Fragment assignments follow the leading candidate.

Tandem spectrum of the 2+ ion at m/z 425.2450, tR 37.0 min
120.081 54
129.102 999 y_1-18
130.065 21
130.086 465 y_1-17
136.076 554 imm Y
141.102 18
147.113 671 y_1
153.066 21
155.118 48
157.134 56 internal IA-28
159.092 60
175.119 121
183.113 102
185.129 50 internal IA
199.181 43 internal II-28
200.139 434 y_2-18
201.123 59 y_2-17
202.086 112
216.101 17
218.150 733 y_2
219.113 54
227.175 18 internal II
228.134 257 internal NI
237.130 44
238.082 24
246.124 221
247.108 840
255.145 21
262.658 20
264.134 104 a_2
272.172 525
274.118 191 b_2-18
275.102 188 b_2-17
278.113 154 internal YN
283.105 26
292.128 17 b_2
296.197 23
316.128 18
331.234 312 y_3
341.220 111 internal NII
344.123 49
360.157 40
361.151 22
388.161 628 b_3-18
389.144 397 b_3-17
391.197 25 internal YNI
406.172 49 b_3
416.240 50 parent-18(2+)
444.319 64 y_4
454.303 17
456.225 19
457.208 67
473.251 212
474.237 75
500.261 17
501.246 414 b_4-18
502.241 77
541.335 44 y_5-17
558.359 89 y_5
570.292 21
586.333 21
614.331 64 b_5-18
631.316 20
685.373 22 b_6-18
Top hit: QYNIIAK (high, 99%)
Modifications: none
Chemical formula: C39H64N10O11
Bond coverage: 5 of 6
Organism: Treponema denticola
Residues whose order the peaks leave open: Q1-Y2

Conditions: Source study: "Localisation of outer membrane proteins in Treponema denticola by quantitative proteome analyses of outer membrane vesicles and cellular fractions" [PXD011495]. The biological source of the sample is Treponema denticola ATCC 35405. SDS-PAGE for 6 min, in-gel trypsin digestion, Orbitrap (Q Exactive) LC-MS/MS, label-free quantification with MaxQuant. Sample details: strain: ATCC 35405. Digestion was done with trypsin. Data acquired on Q Exactive.